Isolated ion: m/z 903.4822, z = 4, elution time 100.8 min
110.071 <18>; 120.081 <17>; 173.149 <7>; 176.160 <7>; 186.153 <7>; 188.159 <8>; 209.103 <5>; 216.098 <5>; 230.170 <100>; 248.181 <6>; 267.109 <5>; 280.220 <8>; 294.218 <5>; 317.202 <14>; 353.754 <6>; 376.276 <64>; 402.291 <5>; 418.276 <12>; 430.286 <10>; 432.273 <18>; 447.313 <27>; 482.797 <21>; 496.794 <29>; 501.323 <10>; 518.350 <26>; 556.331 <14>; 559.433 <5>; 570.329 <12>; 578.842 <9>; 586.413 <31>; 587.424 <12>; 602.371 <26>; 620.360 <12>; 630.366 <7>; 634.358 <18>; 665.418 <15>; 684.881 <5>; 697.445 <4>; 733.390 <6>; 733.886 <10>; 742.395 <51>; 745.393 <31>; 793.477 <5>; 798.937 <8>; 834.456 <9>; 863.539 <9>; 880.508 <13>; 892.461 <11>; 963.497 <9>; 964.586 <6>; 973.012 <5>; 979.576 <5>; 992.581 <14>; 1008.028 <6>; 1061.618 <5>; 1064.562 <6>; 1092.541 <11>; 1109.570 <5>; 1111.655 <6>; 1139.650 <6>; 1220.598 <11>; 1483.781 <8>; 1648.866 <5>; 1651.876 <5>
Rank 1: (tmt)-K(tmt)FEEFQTDLAAHEERVNEVSQFAAK(tmt)
Estimated confidence: 0.99
Mods: a TMT 6/10/11-plex tag on the N-terminus, a TMT 6/10/11-plex tag on K1 and a TMT 6/10/11-plex tag on K25
Molecular formula: C153[13C]12H255N38[15N]3O49
Share of listed intensity explained: 66%
Organism: Mus musculus
Measured neutral mass: 3609.900 Da
Residues whose order the peaks leave open: F2-E3, A11-E18
Matched peaks: 376.276 (y1 +K(tmt)), 447.313 (y2 +A), 518.350 (y3 +A), 665.418 (y4 +F), 793.477 (y5 +Q), 880.508 (y6 +S), 979.576 (y7 +V), 1008.028 (y16^2+), 1064.562 (y17^2+ +L), 587.424 (b1 +(tmt)-K(tmt)), 294.218 (b1^2+), 863.539 (b3 +FE), 432.273 (b3^2+), 992.581 (b4 +E), 496.794 (b4^2+), 1139.650 (b5 +F), 570.329 (b5^2+), 634.358 (b6^2+ +Q), 684.881 (b7^2+ +T), 1483.781 (b8 +D), 742.395 (b8^2+), 798.937 (b9^2+ +L), 834.456 (b10^2+ +A), 430.286 (y2-NH3), 501.323 (y3-NH3), 963.497 (y15-H2O^2+), 733.390 (b8-H2O^2+), 733.886 (b8-NH3^2+), 559.433 (a1), 964.586 (a4), 1111.655 (a5), 209.103 (int AH), 216.098 (int SQ), 267.109 (int HE), 110.071 (imm(H)), 120.081 (imm(F)), 230.170 (cleaved tag)

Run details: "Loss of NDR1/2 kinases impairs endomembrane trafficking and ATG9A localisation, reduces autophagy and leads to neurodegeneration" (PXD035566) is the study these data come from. Source organism: Mus musculus. The sample: strain: C57BL/6J background; material: hippocampus; time: postnatal day 20; extract: total proteome (phospho-enrichment flow-through), high-pH reversed-phase fraction; tmt mix: 5 control and 5 Ndr1/2 double knockout hippocampi; fraction: high-pH fraction 4. Proteins were subjected to digestion with trypsin. How were the spectra acquired? On Orbitrap Eclipse, using HCD.